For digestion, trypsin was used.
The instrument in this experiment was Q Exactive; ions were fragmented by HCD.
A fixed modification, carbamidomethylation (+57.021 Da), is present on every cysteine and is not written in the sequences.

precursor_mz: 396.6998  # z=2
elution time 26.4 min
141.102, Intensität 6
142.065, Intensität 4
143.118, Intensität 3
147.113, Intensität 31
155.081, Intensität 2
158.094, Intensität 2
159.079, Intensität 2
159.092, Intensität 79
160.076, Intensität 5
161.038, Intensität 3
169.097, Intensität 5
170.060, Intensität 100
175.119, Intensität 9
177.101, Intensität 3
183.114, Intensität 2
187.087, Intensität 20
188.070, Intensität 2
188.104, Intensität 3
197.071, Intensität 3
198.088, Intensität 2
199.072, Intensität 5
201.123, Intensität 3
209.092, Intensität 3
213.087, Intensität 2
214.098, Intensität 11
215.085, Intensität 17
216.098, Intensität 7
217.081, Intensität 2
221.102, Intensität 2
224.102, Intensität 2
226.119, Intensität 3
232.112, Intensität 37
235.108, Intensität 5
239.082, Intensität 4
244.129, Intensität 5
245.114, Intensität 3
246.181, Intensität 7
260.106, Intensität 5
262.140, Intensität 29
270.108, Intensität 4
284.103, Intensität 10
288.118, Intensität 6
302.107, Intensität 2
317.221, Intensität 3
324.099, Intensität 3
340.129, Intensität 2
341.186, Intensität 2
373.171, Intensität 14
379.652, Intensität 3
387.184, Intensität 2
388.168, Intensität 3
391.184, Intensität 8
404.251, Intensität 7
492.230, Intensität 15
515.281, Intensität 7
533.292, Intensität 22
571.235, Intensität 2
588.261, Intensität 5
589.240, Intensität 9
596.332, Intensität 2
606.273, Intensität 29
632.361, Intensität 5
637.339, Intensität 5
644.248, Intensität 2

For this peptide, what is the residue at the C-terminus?
Lysine (K)

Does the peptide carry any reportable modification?
None to report.

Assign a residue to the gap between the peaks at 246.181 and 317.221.
It works out to 71.040, which fits alanine (A) (residue mass 71.037).

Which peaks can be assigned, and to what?
147.113: y1; 246.181: y2; 317.221: y3; 404.251: y4; 533.292: y5; 632.361: y6; 260.106: b2; 515.281: y5-H2O; 232.112: a2; 270.108: int. ESA-H2O; 288.118: int. ESA; 387.184: int. VESA

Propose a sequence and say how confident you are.
CVESAVK (99%)

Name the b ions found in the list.
b2.

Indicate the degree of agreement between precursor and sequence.
theoretical_mz=396.6996; error=+0.4 ppm.